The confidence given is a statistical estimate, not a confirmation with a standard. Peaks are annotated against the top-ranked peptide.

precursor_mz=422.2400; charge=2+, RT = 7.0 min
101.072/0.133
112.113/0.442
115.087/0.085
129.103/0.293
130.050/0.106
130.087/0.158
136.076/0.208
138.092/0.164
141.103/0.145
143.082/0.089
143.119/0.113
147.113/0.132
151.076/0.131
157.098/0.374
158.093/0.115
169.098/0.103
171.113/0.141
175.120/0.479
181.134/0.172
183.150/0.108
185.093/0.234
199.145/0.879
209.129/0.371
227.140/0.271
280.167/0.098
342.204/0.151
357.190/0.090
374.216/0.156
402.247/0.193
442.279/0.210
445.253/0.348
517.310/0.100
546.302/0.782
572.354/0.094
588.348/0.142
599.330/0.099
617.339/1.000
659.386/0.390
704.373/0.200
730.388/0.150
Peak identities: 175.120 -> y1+, 517.310 -> y5+, 588.348 -> y6+, 659.386 -> y7+, 185.093 -> b2+, 158.093 -> y1-NH3+, 157.098 -> a2+
First choice: SPAATAGIR (prob. 50%); alternatively SPAATAGLR (prob. 50%)
The I/L forms fit the peaks equally well.
Neutral mass: 842.465 Da

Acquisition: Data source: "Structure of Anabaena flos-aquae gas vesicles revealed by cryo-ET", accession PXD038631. In terms of species, the sample is from Dolichospermum flos-aquae 04-10. Recorded for this sample: material: purified gas vesicles; treatment: cross-linker DSSO. The proteins had been digested by trypsin. MS2 spectra: HCD, acquired on Q Exactive HF.